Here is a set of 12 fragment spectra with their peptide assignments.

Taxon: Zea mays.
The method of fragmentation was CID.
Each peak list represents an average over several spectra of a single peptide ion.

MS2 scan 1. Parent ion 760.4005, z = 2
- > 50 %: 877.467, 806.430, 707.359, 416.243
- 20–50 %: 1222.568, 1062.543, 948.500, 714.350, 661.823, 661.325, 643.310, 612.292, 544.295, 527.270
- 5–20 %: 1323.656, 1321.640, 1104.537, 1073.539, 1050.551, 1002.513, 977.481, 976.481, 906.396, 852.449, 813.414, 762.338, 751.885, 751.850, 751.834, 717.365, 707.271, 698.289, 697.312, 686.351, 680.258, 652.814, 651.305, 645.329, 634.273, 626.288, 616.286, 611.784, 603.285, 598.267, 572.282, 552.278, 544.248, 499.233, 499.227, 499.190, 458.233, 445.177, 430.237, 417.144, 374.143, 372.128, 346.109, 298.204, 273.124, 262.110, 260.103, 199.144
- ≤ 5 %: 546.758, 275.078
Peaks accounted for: 199.14 b2 | 260.10 int VC(+57.02) | 275.08 int C(+57.02)N | 298.20 b3 | 346.11 int C(+57.02)NA | 374.14 int VC(+57.02)N | 416.24 y4 | 417.14 int C(+57.02)NAA | 430.24 y8-H2O²⁺ | 445.18 int VC(+57.02)NA | 458.23 b4 | 527.27 y5-NH3 | 544.30 y5 | 572.28 b5 | 603.29 y11-NH3²⁺ | 611.78 y11²⁺ | 612.29 y11²⁺ M+1 | 626.29 b6-NH3 | 643.31 b6 | 652.81 y12-NH3²⁺ | 661.33 y12²⁺ | 661.82 y12²⁺ M+1 | 686.35 a7 | 697.31 b7-NH3 | 707.36 y6 | 714.35 b7 | 751.89 parent-NH3²⁺ | 806.43 y7 | 813.41 b8 | 877.47 y8 | 948.50 y9 | 976.48 b9 | 1062.54 y10 | 1104.54 b10 | 1222.57 y11 | 1321.64 y12
Proposed peptides:
  VVVC(+57.02)NAAVYQPTAK (prob. 0.99)

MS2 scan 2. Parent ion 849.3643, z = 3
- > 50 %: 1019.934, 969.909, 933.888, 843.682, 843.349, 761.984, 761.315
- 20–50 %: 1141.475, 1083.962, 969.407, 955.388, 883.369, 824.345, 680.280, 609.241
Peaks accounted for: 609.24 b5 | 680.28 b6 | 761.32 y20³⁺ | 824.35 y7 | 843.35 parent-H2O³⁺ | 843.68 parent-NH3³⁺ | 883.37 y15²⁺ | 933.89 y16²⁺ | 955.39 y8 | 969.41 y17²⁺ | 969.91 y17²⁺ M+1 | 1019.93 y18²⁺ | 1083.96 y19²⁺ | 1141.48 y20²⁺
Proposed peptides:
  YTDQTATGHQVHDHMEQSSSMR (prob. 0.90)

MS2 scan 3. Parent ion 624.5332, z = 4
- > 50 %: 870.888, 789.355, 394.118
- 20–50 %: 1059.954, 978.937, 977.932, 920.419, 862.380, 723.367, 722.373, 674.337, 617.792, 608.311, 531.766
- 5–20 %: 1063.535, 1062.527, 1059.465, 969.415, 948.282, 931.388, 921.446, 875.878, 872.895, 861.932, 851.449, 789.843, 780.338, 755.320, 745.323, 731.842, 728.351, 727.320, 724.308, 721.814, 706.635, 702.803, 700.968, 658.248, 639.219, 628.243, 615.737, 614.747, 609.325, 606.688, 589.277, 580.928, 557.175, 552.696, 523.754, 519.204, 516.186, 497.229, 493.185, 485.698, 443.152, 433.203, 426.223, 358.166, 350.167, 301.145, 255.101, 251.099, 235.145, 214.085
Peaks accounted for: 235.15 a2 | 350.17 a3 | 358.17 int DKN | 394.12 int DYD | 493.19 int DYDV | 531.77 y9²⁺ | 557.18 int YDYD | 580.93 y15³⁺ | 589.28 y10²⁺ | 608.31 y5 | 609.33 y5 M+1 | 617.79 y11²⁺ | 674.34 y12²⁺ | 706.64 y18³⁺ | 727.32 a6 | 731.84 y13²⁺ | 755.32 b6 | 780.34 y14-H2O²⁺ | 789.36 y14²⁺ | 789.84 y14²⁺ M+1 | 862.38 y15-NH3²⁺ | 870.89 y15²⁺ | 920.42 y16²⁺ | 969.42 y17-NH3²⁺ | 977.93 y17²⁺ | 1059.47 y18²⁺ | 1059.95 y18²⁺ M+1 | 1062.53 y9
Proposed peptides:
  VYDYDVYN(+0.98)DLGDPDKNPAHQR (prob. 0.99)

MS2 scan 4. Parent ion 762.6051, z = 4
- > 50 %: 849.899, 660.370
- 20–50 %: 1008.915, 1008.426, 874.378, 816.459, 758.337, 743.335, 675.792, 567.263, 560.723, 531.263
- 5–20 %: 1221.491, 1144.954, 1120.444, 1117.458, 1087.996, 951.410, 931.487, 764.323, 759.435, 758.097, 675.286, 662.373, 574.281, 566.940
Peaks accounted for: 531.26 b4 | 560.72 b9²⁺ | 566.94 y16³⁺ | 574.28 y10²⁺ | 660.37 y5 | 675.29 b11²⁺ | 743.34 b6 | 758.10 parent-H2O⁴⁺ | 758.34 parent-NH3⁴⁺ | 759.44 y6 | 816.46 y7 | 849.90 y16²⁺ | 874.38 b7 | 931.49 y8 | 1008.43 b18²⁺ | 1008.92 b18²⁺ M+1 | 1120.44 b9 | 1144.95 b21²⁺ | 1221.49 b10
Proposed peptides:
  YRPNPDMMDTKPGPDGQDTDGVYRPPK (prob. 0.90)

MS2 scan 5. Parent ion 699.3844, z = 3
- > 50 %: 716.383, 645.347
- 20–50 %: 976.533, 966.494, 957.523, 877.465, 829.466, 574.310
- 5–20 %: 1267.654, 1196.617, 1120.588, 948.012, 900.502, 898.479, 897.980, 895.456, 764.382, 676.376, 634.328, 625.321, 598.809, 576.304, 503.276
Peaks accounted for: 503.28 y4 | 574.31 y5 | 576.30 int PVHEL | 598.81 b11²⁺ | 625.32 b12-H2O²⁺ | 634.33 b12²⁺ | 645.35 y6 | 716.38 y7 | 764.38 b7 | 829.47 y8 | 877.47 b8 | 897.98 y17²⁺ | 898.48 y17²⁺ M+1 | 900.50 y9 | 957.52 y10 | 966.49 b19-H2O²⁺ | 976.53 b9 | 1120.59 y11 | 1196.62 b11 | 1267.65 b12
Proposed peptides:
  TTVPVHELVYGALAAADLQK (prob. 0.99)

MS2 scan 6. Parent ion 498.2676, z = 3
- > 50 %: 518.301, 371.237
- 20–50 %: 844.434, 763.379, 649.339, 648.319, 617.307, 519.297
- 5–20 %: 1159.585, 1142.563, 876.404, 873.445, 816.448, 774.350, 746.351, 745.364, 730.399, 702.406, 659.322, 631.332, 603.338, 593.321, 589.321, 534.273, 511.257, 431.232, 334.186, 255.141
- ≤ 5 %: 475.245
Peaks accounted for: 255.14 y2-NH3 | 334.19 b3 | 371.24 y3 | 431.23 b4 | 511.26 int PWLN | 518.30 y4 | 519.30 y4 M+1 | 534.27 int HPWL | 589.32 a5 | 617.31 b5 | 631.33 int PHPWL | 649.34 y5 | 702.41 a6 | 730.40 b6 | 745.36 int PHPWLN | 746.35 y6-NH3 | 763.38 y6 | 816.45 a7 | 844.43 b7 | 1142.56 y9-NH3 | 1159.59 y9
Proposed peptides:
  VPHPWLNMFVPR (prob. 0.99)
Protein match: Cytokinin dehydrogenase 1 (CKX1, Q9T0N8); Position in protein: 393-404

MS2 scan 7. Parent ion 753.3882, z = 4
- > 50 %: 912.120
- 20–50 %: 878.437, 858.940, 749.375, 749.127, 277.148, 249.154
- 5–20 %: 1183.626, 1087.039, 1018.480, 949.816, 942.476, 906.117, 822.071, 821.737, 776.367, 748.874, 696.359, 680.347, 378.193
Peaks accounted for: 249.15 a2 | 277.15 b2 | 378.19 b3 | 680.35 y6 | 696.36 b14²⁺ | 748.87 parent-H2O⁴⁺ | 749.13 parent-NH3⁴⁺ | 749.38 parent-NH3⁴⁺ M+1 | 821.74 y23³⁺ | 822.07 y23³⁺ M+1 | 858.94 y15²⁺ | 878.44 y25³⁺ | 912.12 y26³⁺ | 942.48 y8 | 949.82 y27³⁺ | 1183.63 y10
Proposed peptides:
  YLTGLGPHPVGSDPLDHAIQYVYAVAEK (prob. 0.90)

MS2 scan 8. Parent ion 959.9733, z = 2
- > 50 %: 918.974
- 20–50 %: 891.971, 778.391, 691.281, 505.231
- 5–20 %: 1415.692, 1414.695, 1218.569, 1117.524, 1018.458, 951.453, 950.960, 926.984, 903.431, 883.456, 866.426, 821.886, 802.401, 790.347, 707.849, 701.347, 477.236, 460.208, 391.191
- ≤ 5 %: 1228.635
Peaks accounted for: 391.19 b3 | 477.24 a4 | 505.23 b4 | 691.28 y6 | 701.35 b6 | 707.85 y13²⁺ | 790.35 y7 | 802.40 b7 | 821.89 y15²⁺ | 883.46 b8-H2O | 903.43 y8 | 950.96 parent-H2O²⁺ | 951.45 parent-NH3²⁺ | 1018.46 y9 | 1117.52 y10 | 1218.57 y11 | 1228.64 b11 | 1414.70 b13 | 1415.69 b13 M+1
Proposed peptides:
  YLNNPVTVDLVGEDDQK (prob. 0.99)

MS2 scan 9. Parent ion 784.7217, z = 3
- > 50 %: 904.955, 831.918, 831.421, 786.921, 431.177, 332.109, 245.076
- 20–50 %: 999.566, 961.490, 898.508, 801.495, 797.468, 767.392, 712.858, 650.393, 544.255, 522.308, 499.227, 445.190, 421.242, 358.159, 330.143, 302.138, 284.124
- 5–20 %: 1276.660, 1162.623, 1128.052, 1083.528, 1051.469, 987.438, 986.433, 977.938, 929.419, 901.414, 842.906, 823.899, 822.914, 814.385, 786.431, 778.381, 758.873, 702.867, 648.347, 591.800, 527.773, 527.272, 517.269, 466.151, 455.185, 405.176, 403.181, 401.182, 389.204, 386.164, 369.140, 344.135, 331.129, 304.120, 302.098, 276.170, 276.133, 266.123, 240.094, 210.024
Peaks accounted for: 284.12 b3-H2O | 302.14 b3 | 332.11 int SDE | 358.16 int DEL | 386.16 int QEQ | 403.18 a4 | 405.18 int FQE | 431.18 b4 | 445.19 int SDEL | 522.31 y4 | 544.26 b5 | 650.39 y5 | 702.87 y11²⁺ | 758.87 y12-NH3²⁺ | 767.39 y12²⁺ | 797.47 y6 | 822.91 y13-NH3²⁺ | 831.42 y13²⁺ | 831.92 y13²⁺ M+1 | 898.51 y7 | 904.96 y14²⁺ | 961.49 y15²⁺ | 999.57 y8 | 1083.53 y17²⁺ | 1162.62 y9 | 1276.66 y10
Proposed peptides:
  VSDELFQEQNYTTFKTFVR (prob. 0.99)
Protein match: Beta-amylase (BMY1, P55005); Position in protein: 419-437

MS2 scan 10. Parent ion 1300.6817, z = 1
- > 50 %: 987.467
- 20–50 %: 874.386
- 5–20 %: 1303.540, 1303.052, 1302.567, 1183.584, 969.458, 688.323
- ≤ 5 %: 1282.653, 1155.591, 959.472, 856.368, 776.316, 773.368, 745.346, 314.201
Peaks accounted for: 314.20 y3 | 688.32 b6 | 745.35 b7 | 773.37 y7 | 856.37 b8-H2O | 874.39 b8 | 959.47 a9 | 969.46 b9-H2O | 987.47 b9 | 1155.59 a11 | 1183.58 b11 | 1282.65 parent-H2O
Proposed peptides:
  VVISEC(+57.02)GELPVV (prob. 0.99)

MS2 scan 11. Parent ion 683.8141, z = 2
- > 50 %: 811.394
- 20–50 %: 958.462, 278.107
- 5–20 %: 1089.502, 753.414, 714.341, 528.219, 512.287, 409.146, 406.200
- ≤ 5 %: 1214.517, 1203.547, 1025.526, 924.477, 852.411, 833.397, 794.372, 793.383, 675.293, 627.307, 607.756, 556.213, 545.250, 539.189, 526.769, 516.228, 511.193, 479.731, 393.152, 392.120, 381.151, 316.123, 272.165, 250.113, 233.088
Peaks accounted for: 250.11 a2 | 278.11 b2 | 381.15 a3 | 392.12 b3-NH3 | 393.15 int NMF | 406.20 y7²⁺ | 409.15 b3 | 479.73 y8²⁺ | 512.29 y4 | 528.22 a4 | 539.19 b4-NH3 | 545.25 y9²⁺ | 556.21 b4 | 627.31 y5 | 675.29 parent-NH3²⁺ | 714.34 y6 | 793.38 y7-H2O | 794.37 y7-NH3 | 811.39 y7 | 958.46 y8 | 1089.50 y9 | 1203.55 y10
Proposed peptides:
  YNMFPSDTHVR (prob. 0.99)

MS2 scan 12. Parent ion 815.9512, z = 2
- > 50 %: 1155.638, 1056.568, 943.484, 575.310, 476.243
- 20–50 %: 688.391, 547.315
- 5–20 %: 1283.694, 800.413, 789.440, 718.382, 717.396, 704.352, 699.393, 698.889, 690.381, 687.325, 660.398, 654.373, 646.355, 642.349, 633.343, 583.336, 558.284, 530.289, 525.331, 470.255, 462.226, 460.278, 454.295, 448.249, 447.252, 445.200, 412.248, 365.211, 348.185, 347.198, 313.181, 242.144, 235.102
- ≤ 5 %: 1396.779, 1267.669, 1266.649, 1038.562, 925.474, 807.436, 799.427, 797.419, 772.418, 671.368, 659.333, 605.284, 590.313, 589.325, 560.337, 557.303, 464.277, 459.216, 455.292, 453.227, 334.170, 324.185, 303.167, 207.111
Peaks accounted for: 207.11 a2 | 235.10 b2 | 242.14 int LQ | 313.18 int ALQ | 347.20 y3 | 348.19 b3 | 412.25 int ALQV | 448.25 a4 | 454.30 int LQVL | 455.29 int LQVL M+1 | 459.22 b4-NH3 | 460.28 y4 | 470.26 int QVLE | 476.24 b4 | 547.32 a5 | 557.30 b5-H2O | 558.28 b5-NH3 | 575.31 b5 | 633.34 y11-H2O²⁺ | 642.35 y11²⁺ | 646.36 y5 | 660.40 a6 | 671.37 b6-NH3 | 688.39 b6 | 690.38 y12-NH3²⁺ | 698.89 y12²⁺ | 699.39 y12²⁺ M+1 | 717.40 y6 | 797.42 y7-NH3 | 799.43 b7-H2O | 800.41 b7-NH3 | 807.44 parent-NH3²⁺ | 925.47 y8-H2O | 943.48 y8 | 1038.56 y9-H2O | 1056.57 y9 | 1155.64 y10 | 1267.67 b11-NH3 | 1283.69 y11 | 1396.78 y12
Proposed peptides:
  YALQVLEPAWITAR (prob. 0.99)
Protein match: Large ribosomal subunit protein uL16c (rpl16, P08528); Position in protein: 32-45